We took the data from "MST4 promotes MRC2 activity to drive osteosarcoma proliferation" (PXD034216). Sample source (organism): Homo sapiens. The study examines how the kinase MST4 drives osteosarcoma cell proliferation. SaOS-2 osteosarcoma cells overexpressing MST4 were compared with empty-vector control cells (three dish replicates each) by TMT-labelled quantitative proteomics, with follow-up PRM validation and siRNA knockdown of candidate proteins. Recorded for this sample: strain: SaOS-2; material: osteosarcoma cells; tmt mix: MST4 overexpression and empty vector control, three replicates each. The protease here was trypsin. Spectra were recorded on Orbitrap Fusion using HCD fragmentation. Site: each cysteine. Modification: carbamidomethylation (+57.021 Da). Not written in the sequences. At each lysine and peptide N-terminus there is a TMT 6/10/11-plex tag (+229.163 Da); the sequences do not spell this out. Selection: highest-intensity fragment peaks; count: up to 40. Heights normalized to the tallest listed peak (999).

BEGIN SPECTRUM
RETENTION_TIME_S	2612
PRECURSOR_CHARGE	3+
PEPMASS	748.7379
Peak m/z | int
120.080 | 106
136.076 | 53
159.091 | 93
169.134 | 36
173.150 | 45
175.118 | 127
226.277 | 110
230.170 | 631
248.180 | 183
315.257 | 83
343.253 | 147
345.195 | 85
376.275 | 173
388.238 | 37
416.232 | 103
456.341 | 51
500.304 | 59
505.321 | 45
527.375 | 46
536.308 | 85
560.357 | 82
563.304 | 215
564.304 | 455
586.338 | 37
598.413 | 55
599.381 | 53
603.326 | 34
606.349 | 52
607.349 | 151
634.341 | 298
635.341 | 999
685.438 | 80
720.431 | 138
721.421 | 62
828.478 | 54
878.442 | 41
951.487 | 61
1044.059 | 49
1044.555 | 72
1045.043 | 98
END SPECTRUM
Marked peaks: 376.275: y1 +K, 505.321: y2 +E, 878.442: y5 +EDE, 951.487: y14++, 343.253: b1 +I, 456.341: b2 +L, 527.375: b3 +A, 598.413: b4 +A, 685.438: b5 +S, 315.257: a1, 159.091: imm(W), 230.170: whole tag
Candidates: {"ILAASWPQNREDEEK": "confident"}
Mods: only the fixed ones | Theoretical neutral mass: 2243.1952 Da | From protein: DNA repair protein complementing XP-C cells (XPC, Q01831) | Taxon: Homo sapiens | Precursor neutral mass: 2243.192 Da | Residues whose order the peaks leave open: W6-R10, E11-E13